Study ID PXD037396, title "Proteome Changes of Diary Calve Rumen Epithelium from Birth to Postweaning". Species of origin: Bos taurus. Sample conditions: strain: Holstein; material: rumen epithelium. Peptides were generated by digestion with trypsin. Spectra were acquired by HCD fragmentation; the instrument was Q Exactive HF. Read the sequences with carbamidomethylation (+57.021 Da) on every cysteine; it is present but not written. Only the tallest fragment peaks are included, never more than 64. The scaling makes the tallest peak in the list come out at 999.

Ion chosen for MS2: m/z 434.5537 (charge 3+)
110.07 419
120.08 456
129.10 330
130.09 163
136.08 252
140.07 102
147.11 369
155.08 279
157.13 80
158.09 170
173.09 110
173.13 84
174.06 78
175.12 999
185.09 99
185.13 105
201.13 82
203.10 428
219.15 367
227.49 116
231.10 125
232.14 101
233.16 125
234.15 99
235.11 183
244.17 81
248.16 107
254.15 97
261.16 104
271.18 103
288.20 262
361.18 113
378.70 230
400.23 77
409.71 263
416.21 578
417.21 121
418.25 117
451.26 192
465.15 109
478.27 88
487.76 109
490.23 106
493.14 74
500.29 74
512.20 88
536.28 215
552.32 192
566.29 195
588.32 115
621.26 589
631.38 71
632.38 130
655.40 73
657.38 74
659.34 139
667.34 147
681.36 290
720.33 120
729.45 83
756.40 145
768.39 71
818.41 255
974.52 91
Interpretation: TEPGVHEYTIR
Confidence: secure, 98%
Could also be: -
Modifications: none
Chemical formula: C57H88N16O19
Backbone bonds with an ion: 7 of 10
Source protein: DnaJ homolog subfamily C member 3 (DNAJC3, Q27968)
Position in protein: 297-307
Precursor neutral mass: 1300.639 Da
Order not fixed by the main ion series: T1-E2, G4-V5, Y8-T9
Assigned peaks: [(110.07, "Imm-H"), (136.08, "Imm-Y"), (158.09, "y1-NH3"), (175.12, "y1"), (203.10, "a2"), (231.10, "b2"), (271.18, "y2-NH3"), (288.20, "y2"), (409.71, "y6++"), (487.76, "y8++"), (536.28, "y9++"), (552.32, "y4"), (681.36, "y5"), (818.41, "y6"), (974.52, "y8")]
Further peaks fit a co-eluting peptide: FVMEEGR/2 at m/z 434.20, with y3 361.18, y4 490.23, y5 621.26, y6 720.33